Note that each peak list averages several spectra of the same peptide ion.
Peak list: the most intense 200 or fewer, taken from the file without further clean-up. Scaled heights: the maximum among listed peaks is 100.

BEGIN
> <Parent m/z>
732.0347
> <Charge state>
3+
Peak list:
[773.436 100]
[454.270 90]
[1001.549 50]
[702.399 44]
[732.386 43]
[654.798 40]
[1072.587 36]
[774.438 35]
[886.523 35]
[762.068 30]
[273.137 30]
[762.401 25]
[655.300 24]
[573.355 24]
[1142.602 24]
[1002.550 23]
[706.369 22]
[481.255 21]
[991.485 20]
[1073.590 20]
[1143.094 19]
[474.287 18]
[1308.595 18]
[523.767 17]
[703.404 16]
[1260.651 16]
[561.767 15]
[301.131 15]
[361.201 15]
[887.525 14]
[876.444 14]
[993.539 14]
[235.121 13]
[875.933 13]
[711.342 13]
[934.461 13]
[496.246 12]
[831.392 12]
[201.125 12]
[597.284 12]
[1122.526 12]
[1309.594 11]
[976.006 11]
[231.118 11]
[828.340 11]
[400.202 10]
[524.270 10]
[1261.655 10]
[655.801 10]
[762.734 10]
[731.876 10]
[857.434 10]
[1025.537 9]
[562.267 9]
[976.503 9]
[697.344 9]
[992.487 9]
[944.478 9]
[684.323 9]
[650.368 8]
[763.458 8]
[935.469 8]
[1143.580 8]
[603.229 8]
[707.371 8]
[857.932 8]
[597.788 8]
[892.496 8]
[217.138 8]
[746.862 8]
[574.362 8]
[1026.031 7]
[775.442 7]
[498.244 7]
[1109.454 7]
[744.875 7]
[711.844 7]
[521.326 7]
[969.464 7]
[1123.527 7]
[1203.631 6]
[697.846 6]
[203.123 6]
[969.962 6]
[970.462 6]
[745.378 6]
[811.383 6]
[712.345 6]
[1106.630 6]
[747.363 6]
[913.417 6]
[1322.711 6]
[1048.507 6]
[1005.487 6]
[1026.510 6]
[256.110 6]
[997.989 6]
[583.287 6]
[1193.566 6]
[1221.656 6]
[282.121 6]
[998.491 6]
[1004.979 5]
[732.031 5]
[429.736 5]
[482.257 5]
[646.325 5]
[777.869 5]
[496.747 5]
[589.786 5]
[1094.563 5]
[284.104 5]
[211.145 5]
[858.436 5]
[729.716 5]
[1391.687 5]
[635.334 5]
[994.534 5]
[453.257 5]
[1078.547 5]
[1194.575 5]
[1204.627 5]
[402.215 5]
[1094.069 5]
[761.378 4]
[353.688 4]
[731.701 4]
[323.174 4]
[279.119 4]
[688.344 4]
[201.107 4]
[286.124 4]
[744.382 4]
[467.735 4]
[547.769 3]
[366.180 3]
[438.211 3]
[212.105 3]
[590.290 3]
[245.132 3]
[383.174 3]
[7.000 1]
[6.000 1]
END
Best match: AKSGHPGAPMGMADIAEVLWR
Conf.: secure
Chemical formula: C96H152N28O27S2; Explained intensity: 56%; From protein: Transketolase 1 (tktA, P27302)
Annotated peaks:
mz,ion
773.436,y6
1001.549,y8
702.399,y5
654.798,b14++
1072.587,y9
774.438,y6 isotope
886.523,y7
655.300,b14++ isotope
573.355,y4
1002.550,y8 isotope
706.369,b8
481.255,b5
991.485,b11
1073.590,y9 isotope
474.287,y3
1308.595,b14
703.404,y5 isotope
1260.651,y11
561.767,b12++
361.201,y2
887.525,y7 isotope
235.121,int(HP)
711.342,b15++
934.461,b10
496.246,b11++
597.284,b13++
1122.526,b12
1309.594,b14 isotope
1261.655,y11 isotope
655.801,b14++ 2nd isotope
857.434,y16++
562.267,b12++ isotope
992.487,b11 isotope
935.469,b10 isotope
603.229,int(PMGMAD)
707.371,b8 isotope
857.932,y16++ isotope
597.788,b13++ isotope
746.862,b16++
574.362,y4 isotope
775.442,y6 2nd isotope
744.875,y13++
711.844,b15++ isotope
1123.527,b12 isotope
1203.631,y10
745.378,y13++ isotope
811.383,b17++
712.345,b15++ 2nd isotope
747.363,b16++ isotope
997.989,y19++
1193.566,b13
282.121,int(SGH)
998.491,y19++ isotope
732.031,precursor+++
482.257,b5 isotope
496.747,b11++ isotope
858.436,y16++ 2nd isotope
1391.687,y12
635.334,b7
453.257,a5
1194.575,b13 isotope
1204.627,y10 isotope
402.215,b9++
353.688,b8++
323.174,int(PGAP)
286.124,int(PMG)
467.735,b10++

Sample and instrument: The material is from Escherichia coli. Fragmentation used: HCD.